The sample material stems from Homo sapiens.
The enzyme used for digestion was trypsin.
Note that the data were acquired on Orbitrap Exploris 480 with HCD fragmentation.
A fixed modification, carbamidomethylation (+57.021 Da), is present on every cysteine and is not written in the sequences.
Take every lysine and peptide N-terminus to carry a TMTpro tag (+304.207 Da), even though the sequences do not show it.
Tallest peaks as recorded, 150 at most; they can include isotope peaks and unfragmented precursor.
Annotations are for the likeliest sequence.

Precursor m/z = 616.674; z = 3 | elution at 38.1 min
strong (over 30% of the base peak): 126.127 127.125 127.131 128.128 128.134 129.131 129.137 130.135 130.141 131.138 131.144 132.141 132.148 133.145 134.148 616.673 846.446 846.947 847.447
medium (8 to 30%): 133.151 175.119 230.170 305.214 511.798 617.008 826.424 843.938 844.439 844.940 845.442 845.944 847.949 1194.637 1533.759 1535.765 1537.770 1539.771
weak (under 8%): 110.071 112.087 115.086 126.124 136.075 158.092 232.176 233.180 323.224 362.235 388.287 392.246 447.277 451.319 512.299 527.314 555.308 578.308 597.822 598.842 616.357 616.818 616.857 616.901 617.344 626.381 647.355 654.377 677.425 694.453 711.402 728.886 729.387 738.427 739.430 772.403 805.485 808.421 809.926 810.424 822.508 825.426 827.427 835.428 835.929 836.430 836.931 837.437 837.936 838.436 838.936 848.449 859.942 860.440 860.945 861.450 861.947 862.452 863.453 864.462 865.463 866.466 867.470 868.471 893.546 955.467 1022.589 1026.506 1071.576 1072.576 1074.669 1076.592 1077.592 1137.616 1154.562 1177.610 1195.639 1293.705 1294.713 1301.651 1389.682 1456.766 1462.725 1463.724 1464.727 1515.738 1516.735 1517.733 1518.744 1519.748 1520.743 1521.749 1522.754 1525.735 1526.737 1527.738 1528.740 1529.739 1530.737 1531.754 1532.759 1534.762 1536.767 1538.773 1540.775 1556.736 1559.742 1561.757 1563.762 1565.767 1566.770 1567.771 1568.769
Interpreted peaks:
175.119	y1 +R
694.453	y3 +SK
822.508	y4 +Q
893.546	y5 +A
447.277	y5++
1022.589	y6 +E
511.798	y6++
1137.616	y7 +D
1194.637	y8 +G
597.822	y8++
1293.705	y9 +V
647.355	y9++
1456.766	y10 +Y
728.886	y10++
392.246	b1 +S
555.308	b2 +Y
654.377	b3 +V
711.402	b4 +G
826.424	b5 +D
955.467	b6 +E
1026.506	b7 +A
1154.562	b8 +Q
158.092	y1-NH3
677.425	y3-NH3
805.485	y4-NH3
1177.610	y8-NH3
808.421	b5-H2O
527.314	a2
626.381	a3
616.673	prec+++
112.087	imm R-NH3
136.075	imm Y
305.214	tag ion
126.124	reporter
126.127	reporter
127.125	reporter
127.131	reporter
128.128	reporter
128.134	reporter
129.131	reporter
129.137	reporter
130.135	reporter
130.141	reporter
131.138	reporter
131.144	reporter
132.141	reporter
132.148	reporter
133.145	reporter
133.151	reporter
134.148	reporter
512.299	y6++ M+1
729.387	y10++ M+1
827.427	b5 M+1
1195.639	y8 M+1
1294.713	y9 M+1
Match: SYVGDEAQSKR
Estimated probability: 99%
PTMs: only the fixed ones
Chemical formula: C67[13C]14H132N18[15N]4O26
Calculated mass: 1847.0034 Da
Backbone bonds with an ion: 9 of 10